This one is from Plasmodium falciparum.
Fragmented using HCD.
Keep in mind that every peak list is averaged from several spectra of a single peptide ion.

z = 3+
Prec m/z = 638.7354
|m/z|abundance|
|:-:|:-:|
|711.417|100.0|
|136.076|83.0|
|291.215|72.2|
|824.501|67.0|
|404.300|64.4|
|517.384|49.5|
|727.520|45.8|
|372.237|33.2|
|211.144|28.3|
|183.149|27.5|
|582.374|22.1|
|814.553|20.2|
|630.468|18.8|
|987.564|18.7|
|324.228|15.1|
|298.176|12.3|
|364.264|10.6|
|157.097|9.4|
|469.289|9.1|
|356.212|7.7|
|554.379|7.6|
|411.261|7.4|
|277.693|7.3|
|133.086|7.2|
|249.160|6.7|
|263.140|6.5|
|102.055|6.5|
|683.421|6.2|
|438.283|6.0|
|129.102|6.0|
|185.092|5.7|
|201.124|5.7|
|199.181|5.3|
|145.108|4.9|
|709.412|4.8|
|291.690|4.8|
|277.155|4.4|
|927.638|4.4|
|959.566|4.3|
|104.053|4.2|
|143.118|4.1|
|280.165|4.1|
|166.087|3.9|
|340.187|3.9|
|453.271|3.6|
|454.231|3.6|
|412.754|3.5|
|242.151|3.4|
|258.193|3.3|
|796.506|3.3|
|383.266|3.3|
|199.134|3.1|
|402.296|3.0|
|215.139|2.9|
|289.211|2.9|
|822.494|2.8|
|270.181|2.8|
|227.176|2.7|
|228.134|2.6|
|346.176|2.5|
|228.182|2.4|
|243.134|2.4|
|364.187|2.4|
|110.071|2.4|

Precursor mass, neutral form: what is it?
A neutral mass of 1913.184 Da follows from (m/z − 1.00728) × 3.

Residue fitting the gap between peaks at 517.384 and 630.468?
Gap of 113.084 observed, consistent with residue mass 113.084 for leucine or isoleucine (L/I).

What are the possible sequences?
[iTRAQ4plex]-LNPLELYLSPLLIK[iTRAQ4plex]
How sure: very high, 99%
Also possible: none found

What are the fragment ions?
291.215	y(1)
404.300	y(2)
517.384	y(3)
630.468	y(4)
727.520	y(5)
364.264	y(5)^2+
814.553	y(6)
927.638	y(7)
258.193	b(1)
372.237	b(2)
469.289	b(3)
582.374	b(4)
711.417	b(5)
824.501	b(6)
987.564	b(7)
554.379	a(4)
683.421	a(5)
796.506	a(6)
959.566	a(7)
157.097	internal SP-CO
183.149	internal PL-CO
185.092	internal SP
199.181	internal LL-CO
201.124	internal LS
211.144	internal PL
215.139	internal LE-CO
227.176	internal LL
243.134	internal LE
249.160	internal LY-CO
277.155	internal LY
280.165	internal LSP-H2O
298.176	internal LSP
324.228	internal PLL
340.187	internal PLE
346.176	internal YLS-H2O
356.212	internal LEL
364.187	internal YLS
411.261	internal LSPL
453.271	internal PLEL
454.231	internal NPLE
102.055	immonium E
136.076	immonium Y
145.108	tag ion

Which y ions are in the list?
y1, y2, y3, y4, y5, y6 and y7.

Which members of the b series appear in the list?
b1, b2, b3, b4, b5, b6 and b7.